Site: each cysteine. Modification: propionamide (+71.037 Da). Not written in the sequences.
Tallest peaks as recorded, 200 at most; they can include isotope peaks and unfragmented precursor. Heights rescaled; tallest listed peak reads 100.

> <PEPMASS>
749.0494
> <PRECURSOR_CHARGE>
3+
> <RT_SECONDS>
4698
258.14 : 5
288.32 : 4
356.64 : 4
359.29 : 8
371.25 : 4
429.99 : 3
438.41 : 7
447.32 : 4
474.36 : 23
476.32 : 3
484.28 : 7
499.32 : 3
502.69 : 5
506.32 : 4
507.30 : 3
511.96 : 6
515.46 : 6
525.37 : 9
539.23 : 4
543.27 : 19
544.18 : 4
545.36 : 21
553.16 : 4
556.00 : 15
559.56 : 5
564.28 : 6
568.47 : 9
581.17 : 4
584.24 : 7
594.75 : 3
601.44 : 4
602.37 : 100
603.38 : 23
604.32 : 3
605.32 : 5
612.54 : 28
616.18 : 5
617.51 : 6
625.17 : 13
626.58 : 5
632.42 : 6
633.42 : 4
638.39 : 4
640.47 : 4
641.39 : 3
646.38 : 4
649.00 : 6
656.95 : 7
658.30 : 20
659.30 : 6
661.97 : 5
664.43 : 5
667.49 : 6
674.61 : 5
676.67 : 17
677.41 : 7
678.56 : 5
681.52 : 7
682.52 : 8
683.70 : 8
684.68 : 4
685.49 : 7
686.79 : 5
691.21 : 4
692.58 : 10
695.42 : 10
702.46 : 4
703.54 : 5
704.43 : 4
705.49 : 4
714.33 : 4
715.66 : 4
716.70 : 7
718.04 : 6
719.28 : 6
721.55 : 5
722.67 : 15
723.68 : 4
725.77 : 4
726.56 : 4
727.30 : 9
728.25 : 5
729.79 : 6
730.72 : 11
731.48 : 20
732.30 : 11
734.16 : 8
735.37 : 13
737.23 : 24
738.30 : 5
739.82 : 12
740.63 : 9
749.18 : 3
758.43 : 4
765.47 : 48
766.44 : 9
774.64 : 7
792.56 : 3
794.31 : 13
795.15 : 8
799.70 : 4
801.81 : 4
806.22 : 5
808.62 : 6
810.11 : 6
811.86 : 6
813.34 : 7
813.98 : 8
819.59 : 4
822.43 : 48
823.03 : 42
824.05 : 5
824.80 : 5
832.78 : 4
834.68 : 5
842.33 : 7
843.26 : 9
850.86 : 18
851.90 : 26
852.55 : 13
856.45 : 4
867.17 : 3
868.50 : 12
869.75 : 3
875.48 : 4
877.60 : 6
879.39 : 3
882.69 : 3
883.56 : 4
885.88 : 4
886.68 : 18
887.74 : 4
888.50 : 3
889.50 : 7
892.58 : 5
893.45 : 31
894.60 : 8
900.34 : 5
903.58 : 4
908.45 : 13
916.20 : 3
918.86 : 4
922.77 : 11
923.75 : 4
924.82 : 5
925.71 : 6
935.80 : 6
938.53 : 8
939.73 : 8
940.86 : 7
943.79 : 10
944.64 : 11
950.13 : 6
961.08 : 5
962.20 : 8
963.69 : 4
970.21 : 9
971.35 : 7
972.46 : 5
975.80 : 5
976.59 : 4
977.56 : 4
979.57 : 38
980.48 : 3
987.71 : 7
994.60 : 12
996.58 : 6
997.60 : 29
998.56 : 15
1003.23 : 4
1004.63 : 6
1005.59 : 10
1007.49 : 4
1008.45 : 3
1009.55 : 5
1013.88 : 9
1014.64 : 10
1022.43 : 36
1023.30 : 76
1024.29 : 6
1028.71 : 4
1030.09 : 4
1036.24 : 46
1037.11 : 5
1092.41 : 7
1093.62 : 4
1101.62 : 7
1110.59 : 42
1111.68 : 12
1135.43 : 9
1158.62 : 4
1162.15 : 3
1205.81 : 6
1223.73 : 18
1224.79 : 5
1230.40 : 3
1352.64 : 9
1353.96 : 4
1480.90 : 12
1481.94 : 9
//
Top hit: SLGN(+0.98)GIDPLEIIEQYGADALR, high
Formula: C98H157N25O35; Monoisotopic mass: 2244.1274 Da; Precursor mass error: -0.5 ppm; Backbone bonds with an ion: 17 of 20; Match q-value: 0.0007; Protein: Valine--tRNA ligase (valS, Q180A1); Protein positions: 531-551; Taxon: Clostridioides difficile; Order not fixed by the main ion series: S1-L2, N4-G5, P8-L9
Ions assigned: b3 (258.14), y2 (288.32), y3 (359.29), y4 (474.36), b6-H2O (525.37), b6 (543.27), b6 iso1 (544.18), y5 (545.36), b11²⁺ (556.00), y10²⁺ (568.47), y6 (602.37), y6 iso1 (603.38), b12²⁺ (612.54), y11²⁺ (625.17), b7 (658.30), b7 iso1 (659.30), y7 (765.47), y7 iso1 (766.44), y14²⁺ (794.31), b15²⁺ (822.43), b16²⁺ (850.86), y15²⁺ (851.90), b9 (868.50), b17²⁺ (886.68), y8 (893.45), y8 iso1 (894.60), y16²⁺ (908.45), b19²⁺ (979.57), y18²⁺ (994.60), b10 (997.60), b10 iso1 (998.56), y9 (1022.43), y19²⁺ (1023.30), b20²⁺ (1036.24), b11 (1110.59), b11 iso1 (1111.68), b12 (1223.73), b12 iso1 (1224.79), b13 (1352.64), b14 (1480.90), b14 iso1 (1481.94)

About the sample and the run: This sample is of Clostridioides difficile 630 origin. Conditions of this sample: strain: 630Δerm; material: cells; extract: cytosolic protein fraction; medium: brain heart infusion (BHI) complex medium; time: late exponential phase; internal standard: 15N-labelled cells grown on 15N-CDCM. Protease for the digest: trypsin. Recorded with CID fragmentation (instrument: LTQ Orbitrap Velos). Fragment tolerance: 0.5 m/z.